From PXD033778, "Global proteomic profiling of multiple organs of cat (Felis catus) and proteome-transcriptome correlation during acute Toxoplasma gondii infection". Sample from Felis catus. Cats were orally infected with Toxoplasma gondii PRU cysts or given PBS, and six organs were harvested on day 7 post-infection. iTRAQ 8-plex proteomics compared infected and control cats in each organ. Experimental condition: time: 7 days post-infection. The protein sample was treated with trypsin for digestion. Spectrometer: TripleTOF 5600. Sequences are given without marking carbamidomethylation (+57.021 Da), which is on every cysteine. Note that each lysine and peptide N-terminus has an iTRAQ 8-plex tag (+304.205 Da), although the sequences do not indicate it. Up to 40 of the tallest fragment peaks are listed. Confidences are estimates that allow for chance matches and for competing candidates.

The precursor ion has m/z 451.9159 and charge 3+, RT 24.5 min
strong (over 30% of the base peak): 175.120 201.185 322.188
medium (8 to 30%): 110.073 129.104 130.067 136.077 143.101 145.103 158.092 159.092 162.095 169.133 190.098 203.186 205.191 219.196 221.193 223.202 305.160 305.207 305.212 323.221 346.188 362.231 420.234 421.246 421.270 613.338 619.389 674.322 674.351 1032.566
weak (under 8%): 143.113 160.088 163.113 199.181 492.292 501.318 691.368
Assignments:
y1 175.120
y2 322.188
b3 691.368
b3^2+ 346.188
b6 1032.566
y1-NH3 158.092
y2-NH3 305.160
intact tag 305.212
Top candidate: DRDIIDFR
Probability: 0.98
Mods: only the fixed ones
Chemical formula: C52[13C]7H96N17[15N]O18
Precursor mass error: -7.1 ppm
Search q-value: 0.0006
Protein: Vacuolar protein sorting 13 homolog C (VPS13C, A0ABI7ZRU8)
Position in protein: 1055-1062
Observed mass: 1352.726 Da
Order taken from the database: D1-D3, I4-D6